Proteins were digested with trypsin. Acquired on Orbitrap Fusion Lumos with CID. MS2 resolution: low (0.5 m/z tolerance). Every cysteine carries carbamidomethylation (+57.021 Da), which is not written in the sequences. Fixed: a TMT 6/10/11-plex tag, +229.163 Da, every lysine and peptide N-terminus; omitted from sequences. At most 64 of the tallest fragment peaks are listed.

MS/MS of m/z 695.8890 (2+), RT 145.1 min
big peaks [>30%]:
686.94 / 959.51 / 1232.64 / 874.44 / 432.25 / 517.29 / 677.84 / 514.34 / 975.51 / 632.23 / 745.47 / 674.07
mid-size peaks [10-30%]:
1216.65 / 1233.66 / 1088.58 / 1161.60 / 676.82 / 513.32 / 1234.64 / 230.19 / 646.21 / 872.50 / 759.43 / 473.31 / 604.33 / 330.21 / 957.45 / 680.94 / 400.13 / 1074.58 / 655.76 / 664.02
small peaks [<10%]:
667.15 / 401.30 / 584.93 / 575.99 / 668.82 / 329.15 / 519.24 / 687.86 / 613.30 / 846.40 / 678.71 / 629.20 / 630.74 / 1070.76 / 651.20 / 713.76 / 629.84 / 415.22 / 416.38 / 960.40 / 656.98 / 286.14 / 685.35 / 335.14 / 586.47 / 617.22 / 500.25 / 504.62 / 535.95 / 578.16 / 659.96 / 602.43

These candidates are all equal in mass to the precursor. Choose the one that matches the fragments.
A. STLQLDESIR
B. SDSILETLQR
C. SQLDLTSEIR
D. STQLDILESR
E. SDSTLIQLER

Which one? B, SDSILETLQR. Ion types: b and y; matched: 3 for A, 15 for B, 4 for C, 4 for D and 7 for E.

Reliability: 99%
What each peak is: 517.29: y(4), 646.21: y(5), 759.43: y(6), 872.50: y(7), 959.51: y(8), 1074.58: y(9), 432.25: b(2), 519.24: b(3), 632.23: b(4), 745.47: b(5), 874.44: b(6), 975.51: b(7), 1088.58: b(8), 1216.65: b(9), 286.14: y(2)-NH3, 500.25: y(4)-NH3, 415.22: b(2)-NH3, 957.45: b(7)-H2O, 604.33: a(4), 686.94: precursor-H2O++, 960.40: y(8) 13C